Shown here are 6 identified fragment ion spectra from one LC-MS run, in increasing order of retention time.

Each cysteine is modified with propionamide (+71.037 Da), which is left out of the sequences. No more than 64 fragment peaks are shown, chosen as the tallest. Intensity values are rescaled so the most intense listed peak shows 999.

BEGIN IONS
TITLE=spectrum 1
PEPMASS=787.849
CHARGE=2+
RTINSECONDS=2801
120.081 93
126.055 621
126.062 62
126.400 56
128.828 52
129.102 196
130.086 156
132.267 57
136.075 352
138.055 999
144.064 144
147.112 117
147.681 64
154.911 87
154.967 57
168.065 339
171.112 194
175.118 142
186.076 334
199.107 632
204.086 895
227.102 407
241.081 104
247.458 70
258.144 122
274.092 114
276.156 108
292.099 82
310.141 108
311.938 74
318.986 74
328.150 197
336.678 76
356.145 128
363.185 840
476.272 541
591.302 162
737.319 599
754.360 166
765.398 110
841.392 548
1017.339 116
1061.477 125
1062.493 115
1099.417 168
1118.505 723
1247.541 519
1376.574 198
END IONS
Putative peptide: TPEEGGYSYDISEK (confidence 0.99)
Ion assignments: 363.19 is y3, 1118.51 is y10, 199.11 is b2, 737.32 is y13^2, 841.39 is y7, 476.27 is y4, 1247.54 is y11, 227.10 is int. PE, 136.08 is immonium Y, 1376.57 is y12, 328.15 is b3, 129.10 is y1-18, 171.11 is a2, 1099.42 is b10, 754.36 is y6, 591.30 is y5, 130.09 is y1-17, 356.15 is int. PEE, 1061.48 is y9, 258.14 is y2-18, 147.11 is y1, 276.16 is y2, 310.14 is b3-18

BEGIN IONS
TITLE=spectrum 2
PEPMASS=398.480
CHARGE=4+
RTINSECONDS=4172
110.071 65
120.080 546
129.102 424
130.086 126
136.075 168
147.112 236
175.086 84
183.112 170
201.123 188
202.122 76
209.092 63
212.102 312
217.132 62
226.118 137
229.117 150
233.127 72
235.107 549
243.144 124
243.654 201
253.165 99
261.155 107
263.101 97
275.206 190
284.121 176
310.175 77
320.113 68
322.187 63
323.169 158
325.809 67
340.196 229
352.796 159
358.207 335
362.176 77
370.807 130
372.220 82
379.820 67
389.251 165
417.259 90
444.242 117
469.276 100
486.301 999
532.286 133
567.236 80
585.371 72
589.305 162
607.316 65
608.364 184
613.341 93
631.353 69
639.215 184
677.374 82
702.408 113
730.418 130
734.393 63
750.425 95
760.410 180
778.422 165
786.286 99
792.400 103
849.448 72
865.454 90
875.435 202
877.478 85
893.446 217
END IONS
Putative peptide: LDFLRPYTVPNKK (confidence 0.99)
Ion assignments: 486.30 is y4, 120.08 is immonium F, 129.10 is y1-18, 147.11 is y1, 340.20 is int. PNK, 243.65 is y4^2, 275.21 is y2, 201.12 is a2, 608.36 is y10^2, 136.08 is immonium Y, 389.25 is y3, 229.12 is b2, 532.29 is int. DFLR, 130.09 is y1-17, 444.24 is b7-18^2, 469.28 is y4-17, 417.26 is int. FLR, 372.22 is y3-17, 585.37 is y5

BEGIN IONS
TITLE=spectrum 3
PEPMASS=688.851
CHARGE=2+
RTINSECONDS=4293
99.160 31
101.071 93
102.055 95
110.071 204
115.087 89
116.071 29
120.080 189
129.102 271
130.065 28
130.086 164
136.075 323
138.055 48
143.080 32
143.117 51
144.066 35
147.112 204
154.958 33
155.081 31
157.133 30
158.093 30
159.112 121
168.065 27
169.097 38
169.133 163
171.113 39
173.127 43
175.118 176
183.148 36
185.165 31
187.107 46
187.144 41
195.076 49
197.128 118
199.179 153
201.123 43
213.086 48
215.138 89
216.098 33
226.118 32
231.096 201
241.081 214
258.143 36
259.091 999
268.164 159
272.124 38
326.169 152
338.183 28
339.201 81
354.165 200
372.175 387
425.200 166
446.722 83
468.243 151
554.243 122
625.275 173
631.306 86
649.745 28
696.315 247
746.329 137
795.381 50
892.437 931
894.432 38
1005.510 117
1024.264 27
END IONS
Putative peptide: EEIIPVAAEYDK (confidence 0.99)
Ion assignments: 259.09 is b2, 892.44 is y8, 372.18 is b3, 136.08 is immonium Y, 129.10 is y1-18, 696.32 is y6, 241.08 is b2-18, 147.11 is y1, 231.10 is a2, 354.17 is b3-18, 625.28 is y5, 425.20 is y3, 130.09 is y1-17, 169.13 is int. PV-28, 268.16 is int. PVA, 468.24 is int. PVAAE, 554.24 is y4, 197.13 is int. PV, 1005.51 is y9, 102.06 is a1, 115.09 is int. AA-28, 631.31 is int. PVAAEY, 446.72 is y8^2, 339.20 is int. PVAA, 143.12 is int. VA-28, 795.38 is y7, 171.11 is int. VA, 272.12 is int. AAE, 143.08 is int. AA

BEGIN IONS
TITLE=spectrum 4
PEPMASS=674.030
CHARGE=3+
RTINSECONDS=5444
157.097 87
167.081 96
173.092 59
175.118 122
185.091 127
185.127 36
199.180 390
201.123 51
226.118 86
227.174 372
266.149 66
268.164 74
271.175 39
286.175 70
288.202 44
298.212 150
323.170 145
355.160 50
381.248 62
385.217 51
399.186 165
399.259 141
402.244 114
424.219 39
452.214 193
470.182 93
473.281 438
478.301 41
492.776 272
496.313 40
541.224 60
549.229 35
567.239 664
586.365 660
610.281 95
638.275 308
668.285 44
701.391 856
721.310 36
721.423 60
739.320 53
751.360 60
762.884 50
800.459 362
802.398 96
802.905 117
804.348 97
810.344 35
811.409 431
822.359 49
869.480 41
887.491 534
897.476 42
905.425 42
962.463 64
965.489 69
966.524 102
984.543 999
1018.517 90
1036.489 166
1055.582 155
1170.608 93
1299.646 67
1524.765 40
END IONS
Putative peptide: ILATPPQEDAPSVDIANIR (confidence 0.99)
Ion assignments: 984.54 is y9, 701.39 is y6, 567.24 is int. PPQED, 586.37 is y5, 887.49 is y8, 473.28 is y4, 811.41 is y15^2, 199.18 is a2, 227.17 is b2, 800.46 is y7, 638.28 is int. PPQEDA, 492.78 is y9^2, 452.21 is int. PPQE, 399.19 is int. PSVD, 1055.58 is y10, 298.21 is b3, 323.17 is int. PPQ, 399.26 is b4, 185.09 is int. PS, 175.12 is y1, 802.91 is y15-18^2 13C, 402.24 is y3, 167.08 is int. PS-18, 802.40 is y15-18^2, 1170.61 is y11, 1018.52 is b10-18, 157.10 is int. PS-28, 226.12 is int. PQ, 268.16 is int. LAT-18, 286.18 is int. LAT, 965.49 is b9, 1299.65 is y12, 381.25 is b4-18, 541.22 is int. PQEDA, 721.42 is b7, 173.09 is int. AT, 385.22 is y3-17, 355.16 is int. PQE, 762.88 is y14^2, 288.20 is y2, 869.48 is y8-18, 478.30 is b5-18, 1524.77 is y14, 496.31 is b5, 271.18 is y2-17, 424.22 is int. TPPQ, 185.13 is int. LA

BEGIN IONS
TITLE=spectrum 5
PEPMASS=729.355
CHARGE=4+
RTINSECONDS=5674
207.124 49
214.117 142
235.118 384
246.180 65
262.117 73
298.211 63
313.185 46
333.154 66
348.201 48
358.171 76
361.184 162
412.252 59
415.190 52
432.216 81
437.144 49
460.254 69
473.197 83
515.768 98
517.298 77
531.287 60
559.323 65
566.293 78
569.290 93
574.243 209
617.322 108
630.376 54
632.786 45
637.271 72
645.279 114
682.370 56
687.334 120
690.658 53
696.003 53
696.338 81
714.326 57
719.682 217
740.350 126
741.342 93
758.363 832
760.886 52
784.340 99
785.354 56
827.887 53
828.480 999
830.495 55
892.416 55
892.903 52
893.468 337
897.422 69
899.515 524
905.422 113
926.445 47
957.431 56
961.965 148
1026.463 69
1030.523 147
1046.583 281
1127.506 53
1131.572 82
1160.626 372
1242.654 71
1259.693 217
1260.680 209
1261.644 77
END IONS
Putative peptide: LATDKNDPHLCDFIETHYLNEQVK (confidence 0.90)
Ion assignments: 758.36 is b7, 893.47 is y7, 719.68 is y17^3, 961.97 is y15^2, 1030.52 is y8, 740.35 is b7-18, 687.33 is y16^3, 905.42 is y14^2, 617.32 is y5, 784.34 is int. PHLCDF, 515.77 is y8^2, 741.34 is b7-17, 473.20 is int. DKND, 1131.57 is y9, 566.29 is y9^2, 358.17 is int. DKN, 637.27 is int. PHLCD, 246.18 is y2, 892.42 is b15^2, 827.89 is b14^2, 760.89 is y12^2, 437.14 is int. CDF, 348.20 is int. PHL

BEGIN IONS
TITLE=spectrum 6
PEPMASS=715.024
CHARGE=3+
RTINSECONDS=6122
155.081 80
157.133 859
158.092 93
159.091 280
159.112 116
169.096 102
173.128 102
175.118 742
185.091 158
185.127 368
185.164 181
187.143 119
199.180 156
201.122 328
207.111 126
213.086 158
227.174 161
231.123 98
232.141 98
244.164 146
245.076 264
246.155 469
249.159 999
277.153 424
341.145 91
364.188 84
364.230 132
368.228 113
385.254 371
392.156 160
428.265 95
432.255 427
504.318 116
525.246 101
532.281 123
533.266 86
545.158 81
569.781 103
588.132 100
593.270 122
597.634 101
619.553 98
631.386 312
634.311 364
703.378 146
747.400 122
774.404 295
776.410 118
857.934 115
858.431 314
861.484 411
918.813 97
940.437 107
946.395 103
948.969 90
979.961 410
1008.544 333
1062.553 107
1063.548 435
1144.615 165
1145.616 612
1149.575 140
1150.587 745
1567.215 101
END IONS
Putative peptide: ALDEYYDKHFTEFVPLR (confidence 0.99)
Ion assignments: 157.13 is a2, 175.12 is y1, 1145.62 is y9, 861.48 is y7, 979.96 is y15^2, 385.25 is y3, 185.13 is b2, 1008.54 is y8, 631.39 is y5, 776.41 is y12^2, 857.93 is y13^2, 368.23 is y3-17, 158.09 is y1-17

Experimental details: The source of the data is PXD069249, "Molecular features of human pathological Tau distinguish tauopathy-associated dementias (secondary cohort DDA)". The sample originates from Homo sapiens. Recorded for this sample: material: brain tissue, Brodmann area 39; extract: sarkosyl-insoluble fraction; clinical group: progressive supranuclear palsy. Digestion of the proteins employed trypsin. Fragmentation was carried out by HCD, with Q Exactive HF as the instrument.